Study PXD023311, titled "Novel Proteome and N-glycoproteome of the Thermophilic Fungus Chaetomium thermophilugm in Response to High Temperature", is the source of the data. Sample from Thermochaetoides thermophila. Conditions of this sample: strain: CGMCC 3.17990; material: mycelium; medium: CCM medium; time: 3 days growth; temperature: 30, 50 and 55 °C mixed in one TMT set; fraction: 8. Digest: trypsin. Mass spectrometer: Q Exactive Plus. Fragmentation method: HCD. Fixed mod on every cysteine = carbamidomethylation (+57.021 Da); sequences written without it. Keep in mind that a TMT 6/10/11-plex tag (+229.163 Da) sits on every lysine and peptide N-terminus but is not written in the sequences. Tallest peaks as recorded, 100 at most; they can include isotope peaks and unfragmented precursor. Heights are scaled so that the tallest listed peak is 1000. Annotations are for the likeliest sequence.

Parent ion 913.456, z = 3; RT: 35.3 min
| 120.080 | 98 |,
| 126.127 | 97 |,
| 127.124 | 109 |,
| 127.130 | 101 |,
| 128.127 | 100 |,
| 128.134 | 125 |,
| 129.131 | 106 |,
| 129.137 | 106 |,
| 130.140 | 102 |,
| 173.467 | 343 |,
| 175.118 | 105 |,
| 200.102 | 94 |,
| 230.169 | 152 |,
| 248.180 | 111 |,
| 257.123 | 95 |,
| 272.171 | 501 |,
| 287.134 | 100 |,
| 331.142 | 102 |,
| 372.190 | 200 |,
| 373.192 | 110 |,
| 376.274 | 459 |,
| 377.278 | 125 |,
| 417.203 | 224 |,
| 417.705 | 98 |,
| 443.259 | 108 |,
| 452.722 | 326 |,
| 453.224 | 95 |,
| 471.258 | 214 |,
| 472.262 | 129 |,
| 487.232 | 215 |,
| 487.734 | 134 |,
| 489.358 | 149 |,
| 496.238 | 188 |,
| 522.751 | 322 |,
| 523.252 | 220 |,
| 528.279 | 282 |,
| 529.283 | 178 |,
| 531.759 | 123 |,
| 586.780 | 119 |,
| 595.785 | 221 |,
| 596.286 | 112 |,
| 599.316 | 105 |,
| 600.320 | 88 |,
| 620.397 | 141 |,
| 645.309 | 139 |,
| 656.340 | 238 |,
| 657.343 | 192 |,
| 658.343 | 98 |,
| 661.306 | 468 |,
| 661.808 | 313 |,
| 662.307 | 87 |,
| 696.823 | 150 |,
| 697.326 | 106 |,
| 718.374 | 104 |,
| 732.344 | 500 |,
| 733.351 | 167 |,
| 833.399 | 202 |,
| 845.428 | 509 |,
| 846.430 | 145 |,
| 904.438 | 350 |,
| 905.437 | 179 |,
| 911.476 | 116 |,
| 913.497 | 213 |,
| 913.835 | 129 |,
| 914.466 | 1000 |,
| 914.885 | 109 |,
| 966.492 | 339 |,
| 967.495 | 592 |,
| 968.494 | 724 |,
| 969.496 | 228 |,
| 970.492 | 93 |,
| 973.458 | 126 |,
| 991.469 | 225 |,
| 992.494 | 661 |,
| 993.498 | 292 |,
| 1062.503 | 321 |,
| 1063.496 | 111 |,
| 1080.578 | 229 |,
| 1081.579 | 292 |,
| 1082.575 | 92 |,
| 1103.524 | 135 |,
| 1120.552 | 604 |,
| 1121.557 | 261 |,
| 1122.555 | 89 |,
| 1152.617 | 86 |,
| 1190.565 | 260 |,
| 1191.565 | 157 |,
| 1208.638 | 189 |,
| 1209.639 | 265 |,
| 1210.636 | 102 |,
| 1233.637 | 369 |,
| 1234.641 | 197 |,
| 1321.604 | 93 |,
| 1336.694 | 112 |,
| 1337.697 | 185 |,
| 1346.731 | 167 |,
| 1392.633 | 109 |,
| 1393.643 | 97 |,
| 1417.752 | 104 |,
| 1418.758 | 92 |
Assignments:
mz,ion
175.118,y1 +R
272.171,y2 +P
645.309,y5 +CNV
732.344,y6 +S
845.428,y7 +I
992.494,y8 +F
1120.552,y9 +Q
1233.637,y10 +L
1346.731,y11 +L
1417.752,y12 +A
718.374,b4
833.399,b5 +D
904.438,b6 +A
991.469,b7 +S
1062.503,b8 +A
1190.565,b9 +Q
1321.604,b10 +M
1392.633,b11 +A
1103.524,y9-NH3
973.458,b7-H2O
287.134,internal-SAQ
331.142,internal-AQM
120.080,immonium F
230.169,whole tag
126.127,reporter
127.124,reporter
127.130,reporter
128.127,reporter
128.134,reporter
129.131,reporter
129.137,reporter
130.140,reporter
733.351,y6 M+1
846.430,y7 M+1
905.437,b6 M+1
993.498,y8 M+1
1121.557,y9 M+1
1122.555,y9 M+2
1191.565,b9 M+1
1234.641,y10 M+1
1393.643,b11 M+1
1418.758,y12 M+1
First choice: VNM[+15.9949]QDASAQMALLQFISCNVPR
Confidence in the match: 0.99
Molecular formula: C113[13C]4H193N32[15N]O36S3
Explained intensity: 41%
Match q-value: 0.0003
Protein match: Aconitate hydratase, mitochondrial (CTHT_0062780, G0SE79)
Residues: 106-127
Protein's organism: Chaetomium thermophilum
Neutral mass: 2737.346 Da
Stretches of unproven order: V1-Q4, C18-V20